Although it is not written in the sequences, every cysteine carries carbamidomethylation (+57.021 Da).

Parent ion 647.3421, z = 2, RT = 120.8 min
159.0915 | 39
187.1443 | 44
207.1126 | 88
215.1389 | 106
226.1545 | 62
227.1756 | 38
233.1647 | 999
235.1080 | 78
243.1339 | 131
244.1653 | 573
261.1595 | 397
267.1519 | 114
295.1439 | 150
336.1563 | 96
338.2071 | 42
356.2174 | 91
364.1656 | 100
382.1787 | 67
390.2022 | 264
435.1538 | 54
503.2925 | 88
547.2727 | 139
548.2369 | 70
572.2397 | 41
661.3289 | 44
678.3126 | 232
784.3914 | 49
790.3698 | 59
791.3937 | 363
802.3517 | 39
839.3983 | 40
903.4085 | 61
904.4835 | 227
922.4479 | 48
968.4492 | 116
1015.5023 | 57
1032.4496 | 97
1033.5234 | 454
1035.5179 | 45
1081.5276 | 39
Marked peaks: 215.1389 (IE-CO internal), 226.1545 (y2-H2O), 227.1756 (IL internal), 233.1647 (a2), 243.1339 (IE internal), 244.1653 (y2), 261.1595 (b2), 338.2071 (IEI-H2O internal), 356.2174 (IEI internal), 390.2022 (b3), 435.1538 (MSTD internal), 547.2727 (y5), 678.3126 (y6), 791.3937 (y7), 904.4835 (y8), 1033.5234 (y9)
Suggested sequence: FIEILMSTDPK - high
Modifications: none; Calculated mass: 1292.6686 Da; Share of listed intensity explained: 71%; Bonds covered: 6 of 10; From protein: Uncharacterized protein aq_1545 (aq_1545, O67499); Residues: 79-89; Neutral mass: 1292.670 Da; Stretches of unproven order: F1-I2, S7-D9, P10-K11

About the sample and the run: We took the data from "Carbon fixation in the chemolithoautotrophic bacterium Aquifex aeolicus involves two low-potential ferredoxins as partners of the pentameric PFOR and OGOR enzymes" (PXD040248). Sample source (organism): Aquifex aeolicus. Sample details: strain: VF5; material: cells; medium: SME mineral medium with thiosulfate under H2/CO2; time: late exponential phase; extract: total protein extract (5% SDS), S-Trap digestion. The digest was prepared with trypsin. Mass spectrometer: Q Exactive. Fragmentation method: HCD.